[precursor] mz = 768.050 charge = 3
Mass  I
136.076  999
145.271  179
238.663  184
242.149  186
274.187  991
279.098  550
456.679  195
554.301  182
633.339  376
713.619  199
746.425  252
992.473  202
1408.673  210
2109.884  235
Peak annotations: 274.19 y2 +VR, 633.34 y5 +PFD, 746.43 y6 +L, 279.10 b2 +YD, 242.15 int LQ, 136.08 imm Y
Possible identities:
1. YDLQTEVLNEDHVLPFDVR [low, 60%]

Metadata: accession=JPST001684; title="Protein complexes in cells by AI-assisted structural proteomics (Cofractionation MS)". The specimen is from Bacillus subtilis subsp. subtilis str. 168. Conditions of this sample: strain: 168. Cleavage enzyme: trypsin. Spectrometer: Q Exactive.